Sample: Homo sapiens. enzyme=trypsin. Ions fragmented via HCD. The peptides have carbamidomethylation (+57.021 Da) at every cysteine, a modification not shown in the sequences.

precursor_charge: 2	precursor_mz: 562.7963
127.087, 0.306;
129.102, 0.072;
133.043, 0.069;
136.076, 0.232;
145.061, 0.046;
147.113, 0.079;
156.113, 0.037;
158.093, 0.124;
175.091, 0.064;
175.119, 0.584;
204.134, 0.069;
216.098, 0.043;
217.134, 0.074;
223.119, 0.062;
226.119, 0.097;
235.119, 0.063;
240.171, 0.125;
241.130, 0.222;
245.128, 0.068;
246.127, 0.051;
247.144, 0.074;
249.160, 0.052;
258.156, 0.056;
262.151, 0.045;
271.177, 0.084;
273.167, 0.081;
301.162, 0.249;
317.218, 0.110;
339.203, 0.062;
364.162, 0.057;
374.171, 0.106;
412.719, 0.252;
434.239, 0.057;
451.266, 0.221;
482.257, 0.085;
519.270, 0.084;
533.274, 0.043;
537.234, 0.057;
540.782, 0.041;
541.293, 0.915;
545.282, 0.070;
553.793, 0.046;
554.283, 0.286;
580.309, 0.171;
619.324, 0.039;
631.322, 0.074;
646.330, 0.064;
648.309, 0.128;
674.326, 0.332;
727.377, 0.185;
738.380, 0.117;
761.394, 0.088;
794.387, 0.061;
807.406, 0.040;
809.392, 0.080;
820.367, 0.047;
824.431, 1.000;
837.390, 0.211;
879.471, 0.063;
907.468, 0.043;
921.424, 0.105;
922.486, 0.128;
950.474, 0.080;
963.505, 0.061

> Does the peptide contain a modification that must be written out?
Yes, carbamylation on the N-terminus.

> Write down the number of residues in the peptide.
8 residues in total.

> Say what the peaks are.
175.119 y1 +R | 451.266 y3 +YL | 580.309 y4 +E | 727.377 y5 +F | 824.431 y6 +P | 412.719 y6 2+ | 145.061 b1 +(+43.01)-T | 301.162 b2 +R | 545.282 b4 +PF | 674.326 b5 +E | 837.390 b6 +Y | 950.474 b7 +L | 158.093 y1-NH3 | 271.177 y2-NH3 | 434.239 y3-NH3 | 807.406 y6-NH3 | 963.505 y7-NH3 | 482.257 y7-NH3 2+ | 820.367 b6-NH3 | 273.167 a2 | 646.330 a5 | 809.392 a6 | 553.793 parent-H2O 2+ | 554.283 parent-NH3 2+ | 217.134 internal-PF-CO | 245.128 internal-PF | 374.171 internal-PFE | 537.234 internal-PFEY | 136.076 imm Y

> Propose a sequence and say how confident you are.
(+43.01)-TRPFEYLR (99%)

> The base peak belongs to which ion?
m/z 824.431 is identified as y6, representing the last 6 residues (PFEYLR), charge 1+.